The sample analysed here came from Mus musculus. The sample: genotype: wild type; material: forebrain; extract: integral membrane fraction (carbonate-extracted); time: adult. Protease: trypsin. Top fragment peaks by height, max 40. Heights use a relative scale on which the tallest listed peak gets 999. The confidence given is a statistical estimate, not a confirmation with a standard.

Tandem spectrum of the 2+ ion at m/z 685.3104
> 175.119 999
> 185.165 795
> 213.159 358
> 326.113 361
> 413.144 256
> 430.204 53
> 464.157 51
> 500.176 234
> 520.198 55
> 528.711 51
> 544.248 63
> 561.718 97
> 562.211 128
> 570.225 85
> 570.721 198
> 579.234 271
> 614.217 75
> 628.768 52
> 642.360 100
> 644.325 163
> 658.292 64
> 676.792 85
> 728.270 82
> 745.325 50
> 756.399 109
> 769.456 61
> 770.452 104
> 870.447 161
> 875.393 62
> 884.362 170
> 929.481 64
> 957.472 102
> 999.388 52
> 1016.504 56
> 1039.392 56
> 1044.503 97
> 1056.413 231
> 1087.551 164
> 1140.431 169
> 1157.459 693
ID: LVTGDRNNSSC(triox)R
Confidence in the match: 0.90
Close rivals: none close
Formula: C50H88N20O23S
Monoisotopic mass: 1368.6052 Da
Error: +0.8 ppm
Explained intensity: 85%
Bonds covered: 11 of 11
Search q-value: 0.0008
Measured neutral mass: 1368.606 Da
Interpreted peaks: y1 175.119, a2 185.165, b2 213.159, y2 326.113, y3 413.144, internal TGDR 430.204, y4 500.176, y9-NH3^2 520.198, y9^2 528.711, y10-H2O^2 570.225, y10-NH3^2 570.721, y10^2 579.234, y5 614.217, y11^2 628.768, b6 642.360, precursor-NH3^2 676.792, y6 728.270, b7 756.399, b8 870.447, y7 884.362, a9 929.481, b9 957.472, y8 999.388, y9-NH3 1039.392, b10 1044.503, y9 1056.413, y10-NH3 1140.431, y10 1157.459